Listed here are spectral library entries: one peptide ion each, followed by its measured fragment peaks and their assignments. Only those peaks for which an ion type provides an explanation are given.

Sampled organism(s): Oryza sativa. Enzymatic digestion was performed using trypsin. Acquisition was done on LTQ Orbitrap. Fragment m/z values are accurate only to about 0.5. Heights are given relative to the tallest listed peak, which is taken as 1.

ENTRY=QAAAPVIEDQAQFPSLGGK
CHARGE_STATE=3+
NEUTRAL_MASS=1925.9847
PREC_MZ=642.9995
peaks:
	325.16	0.18 (b4-NH3)
	374.00	0.29 (y4)
	516.80	0.33 (y10^2)
	548.03	0.90 (b11^2)
	558.24	0.91 (y6)
	559.40	0.37 (y6+i)
	602.96	0.17 (b12-H2O^2)
	611.52	0.34 (b12^2)
	676.36	0.60 (b13-H2O^2)
	685.58	1.00 (b13^2)
	705.35	0.81 (y7)
	706.40	0.27 (y7+i)
	777.66	0.13 (b15^2)
	793.84	0.50 (y15^2)
	825.00	0.22 (b16-H2O^2)
	833.48	0.58 (y8)
	834.50	0.14 (y8+i)
Chance of being right: 0.99

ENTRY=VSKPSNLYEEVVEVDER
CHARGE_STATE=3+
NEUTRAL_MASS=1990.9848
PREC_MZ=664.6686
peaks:
	304.27	0.27 (y2)
	373.74	0.06 (y6^2)
	419.31	0.30 (y3)
	420.32	0.04 (y3+i)
	500.43	0.04 (y4-H2O)
	518.34	0.39 (y4)
	519.41	0.09 (y4+i)
	574.31	0.12 (b10^2)
	623.73	0.21 (b11^2)
	629.37	0.09 (y5-H2O)
	633.93	0.05 (y10^2)
	647.38	0.94 (y5)
	648.40	0.20 (y5+i)
	728.42	0.07 (y6-H2O)
	738.35	0.09 (b13^2 or y12-H2O^2)
	746.51	1.00 (y6)
	787.38	0.13 (b14^2)
	839.53	0.06 (y14^2)
	844.85	0.17 (b15^2)
	845.46	0.36 (y7)
	846.49	0.05 (y7+i)
	889.61	0.18 (b8)
	890.74	0.04 (b8+i)
	909.76	0.09 (b16^2)
	1018.51	0.07 (b9)
Chance of being right: 0.99

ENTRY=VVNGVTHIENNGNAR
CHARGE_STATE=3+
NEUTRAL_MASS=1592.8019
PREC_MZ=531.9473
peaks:
	199.05	0.04 (b2)
	563.27	0.03 (y10^2)
	612.91	0.03 (y11^2)
	641.52	0.10 (y12^2)
	689.76	0.09 (y13-H2O^2 or y13-NH3^2)
	690.49	0.02 (b7-NH3)
	698.50	1.00 (y13^2)
	748.15	0.05 (y14^2)
Chance of being right: 0.99

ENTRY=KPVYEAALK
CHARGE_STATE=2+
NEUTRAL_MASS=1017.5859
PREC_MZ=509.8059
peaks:
	226.23	0.04 (b2)
	307.20	0.03 (b3-H2O)
	402.35	0.04 (y4)
	445.91	0.25 (y8^2)
	488.49	0.02 (b4)
	501.11	1.00 (precursor-H2O^2)
	617.39	0.04 (b5)
	694.30	0.11 (y6)
	759.31	0.03 (b7)
	793.35	0.12 (y7)
	794.45	0.02 (y7+i)
	890.41	0.56 (y8)
	891.51	0.14 (y8+i)
Chance of being right: 0.99